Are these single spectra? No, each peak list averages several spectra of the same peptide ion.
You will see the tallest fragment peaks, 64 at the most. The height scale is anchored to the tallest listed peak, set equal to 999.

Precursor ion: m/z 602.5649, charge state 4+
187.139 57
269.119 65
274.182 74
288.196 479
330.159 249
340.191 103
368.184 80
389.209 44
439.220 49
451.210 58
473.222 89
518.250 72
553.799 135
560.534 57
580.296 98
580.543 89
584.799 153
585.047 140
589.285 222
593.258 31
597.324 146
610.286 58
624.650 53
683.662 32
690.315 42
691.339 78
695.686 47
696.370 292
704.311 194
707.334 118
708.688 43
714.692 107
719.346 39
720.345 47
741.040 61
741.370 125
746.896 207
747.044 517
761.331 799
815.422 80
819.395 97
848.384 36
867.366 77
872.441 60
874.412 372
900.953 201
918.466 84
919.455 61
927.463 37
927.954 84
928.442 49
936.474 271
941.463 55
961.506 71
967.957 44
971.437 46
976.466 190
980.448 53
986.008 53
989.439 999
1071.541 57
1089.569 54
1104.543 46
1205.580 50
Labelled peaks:
288.20 y2
597.32 y5
553.80 y10++
696.37 y12++
746.90 y13++
815.42 y14++
872.44 y15++
900.95 y16++
936.47 y17++
624.65 y17+++
986.01 y18++
695.69 y19+++
1071.54 y20++
714.69 y20+++
747.04 y21+++
560.53 y21++++
584.80 y22++++
707.33 b21+++
580.30 y5-NH3
961.51 y8-NH3
1089.57 y10-NH3
927.46 y17-H2O++
927.95 y17-NH3++
269.12 PGN internal
368.18 PGNV internal
439.22 PGNVA internal
691.34 PQRPPD internal
585.05 y22++++ isotope
928.44 y17-NH3++ isotope
Likeliest peptide: APPGNVAGNHTWVGAPQRPPDLR
P(correct): 0.99
Lower-ranked matches: none
PTMs: none | Theoretical neutral mass: 2406.2305 Da | Matched intensity: 45% | Bond coverage: 14 of 22 | Residues the ladder does not order: W12-V13, G14-R18, P19-D21, L22-R23

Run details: The sample comes from Zea mays. Fragmentation method: CID.